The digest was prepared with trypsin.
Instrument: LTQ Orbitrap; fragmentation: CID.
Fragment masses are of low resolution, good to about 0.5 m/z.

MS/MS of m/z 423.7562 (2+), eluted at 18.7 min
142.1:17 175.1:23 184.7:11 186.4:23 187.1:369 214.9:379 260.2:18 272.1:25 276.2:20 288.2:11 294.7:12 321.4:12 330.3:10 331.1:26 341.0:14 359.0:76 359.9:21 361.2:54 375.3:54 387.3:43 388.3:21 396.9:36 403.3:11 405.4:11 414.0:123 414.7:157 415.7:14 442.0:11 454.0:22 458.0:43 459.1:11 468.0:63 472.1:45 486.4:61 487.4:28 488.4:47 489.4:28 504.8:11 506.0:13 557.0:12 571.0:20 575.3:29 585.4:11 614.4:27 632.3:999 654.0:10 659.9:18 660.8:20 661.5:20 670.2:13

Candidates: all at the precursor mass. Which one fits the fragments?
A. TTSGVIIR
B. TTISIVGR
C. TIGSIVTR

Candidate C. Matched b and y ion counts: 3 for A, 3 for B and 12 for C.

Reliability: very strong, 99%
Assignments: 175.1 = y1, 187.1 = a2, 214.9 = b2, 272.1 = b3, 276.2 = y2, 359.0 = b4, 359.9 = b4 13C, 375.3 = y3, 414.7 = p-H2O++, 472.1 = b5, 488.4 = y4, 575.3 = y5, 614.4 = y6-H2O, 632.3 = y6